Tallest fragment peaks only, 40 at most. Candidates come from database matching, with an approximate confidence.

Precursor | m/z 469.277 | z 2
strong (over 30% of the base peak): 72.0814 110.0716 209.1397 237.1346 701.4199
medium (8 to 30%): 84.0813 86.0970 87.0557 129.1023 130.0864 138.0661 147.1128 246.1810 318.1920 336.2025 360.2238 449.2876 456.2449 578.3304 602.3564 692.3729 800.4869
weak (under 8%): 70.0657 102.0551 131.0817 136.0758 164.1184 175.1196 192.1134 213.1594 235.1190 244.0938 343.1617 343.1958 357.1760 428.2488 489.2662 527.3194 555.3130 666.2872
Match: HVVLENVK - 0.99
Modifications: none; Molecular formula: C42H72N12O12; Share of listed intensity explained: 91%; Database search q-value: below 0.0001; Protein match: V-type proton ATPase subunit D (VHA-D, Q9XGM1); Position in protein: 83-90; Species: Arabidopsis thaliana; Measured neutral mass: 936.539 Da; Residues whose order the peaks leave open: none
Fragment annotation: imm(V) 72.0814 | imm(K-NH3) 84.0813 | imm(L/I) 86.0970 | imm(N) 87.0557 | imm(E) 102.0551 | imm(H) 110.0716 | y1-H2O 129.1023 | y1-NH3 130.0864 | y1 147.1128 | a2 209.1397 | int VL 213.1594 | b2 237.1346 | int EN 244.0938 | y2 246.1810 | b3-H2O 318.1920 | b3 336.2025 | int ENV 343.1617 | y3-NH3 343.1958 | int LEN 357.1760 | y3 360.2238 | b4 449.2876 | int VLEN 456.2449 | y4 489.2662 | b5 578.3304 | y5 602.3564 | b6 692.3729 | y6 701.4199 | y7 800.4869

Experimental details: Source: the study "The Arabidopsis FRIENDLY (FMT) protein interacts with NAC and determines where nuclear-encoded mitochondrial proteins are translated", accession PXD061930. The analysed material came from Arabidopsis thaliana. Sample conditions: material: seedlings; time: 8 days growth, 6 h biotin labelling; medium: liquid medium; extract: streptavidin-purified biotinylated proteins, on-bead trypsin digest. Proteins were proteolysed with trypsin. The mass spectrometer used for acquisition was Q Exactive Plus.